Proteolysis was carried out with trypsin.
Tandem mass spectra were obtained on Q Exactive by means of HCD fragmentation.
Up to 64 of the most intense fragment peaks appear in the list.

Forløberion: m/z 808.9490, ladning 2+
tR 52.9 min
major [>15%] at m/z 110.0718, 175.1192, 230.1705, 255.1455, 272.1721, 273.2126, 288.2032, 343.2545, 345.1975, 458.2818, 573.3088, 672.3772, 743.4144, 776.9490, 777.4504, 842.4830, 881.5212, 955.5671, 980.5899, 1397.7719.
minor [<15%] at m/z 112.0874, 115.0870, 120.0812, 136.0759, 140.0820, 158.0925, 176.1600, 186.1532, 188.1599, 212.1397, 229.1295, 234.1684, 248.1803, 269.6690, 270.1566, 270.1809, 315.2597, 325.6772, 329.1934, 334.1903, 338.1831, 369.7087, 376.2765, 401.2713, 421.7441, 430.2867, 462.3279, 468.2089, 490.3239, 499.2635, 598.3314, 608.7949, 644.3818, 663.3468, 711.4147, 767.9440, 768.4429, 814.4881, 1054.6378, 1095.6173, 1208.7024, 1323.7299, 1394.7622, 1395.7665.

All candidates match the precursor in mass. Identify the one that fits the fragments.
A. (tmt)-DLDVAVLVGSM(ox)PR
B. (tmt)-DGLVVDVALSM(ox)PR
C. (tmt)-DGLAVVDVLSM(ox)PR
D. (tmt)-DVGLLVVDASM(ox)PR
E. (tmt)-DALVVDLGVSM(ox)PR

Option A. The b and y ion matches total 10 for A, 3 for B, 3 for C, 3 for D and 5 for E.

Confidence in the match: 99%
Peak labels:
175.1192 → y1
272.1721 → y2
345.1975 → b1
458.2818 → b2
573.3088 → b3
672.3772 → b4
743.4144 → b5
842.4830 → b6
955.5671 → b7
1054.6378 → b8
158.0925 → y1-NH3
255.1455 → y2-NH3
499.2635 → y5-CH4SO
598.3314 → y6-CH4SO
711.4147 → y7-CH4SO
881.5212 → y9-CH4SO
980.5899 → y10-CH4SO
1095.6173 → y11-CH4SO
1208.7024 → y12-CH4SO
430.2867 → a2
644.3818 → a4
814.4881 → a6
776.9490 → prec-CH4SO 2+
270.1809 → int(VAV)
112.0874 → imm(R-NH3)
230.1705 → cleaved tag
777.4504 → prec-CH4SO 2+ M+1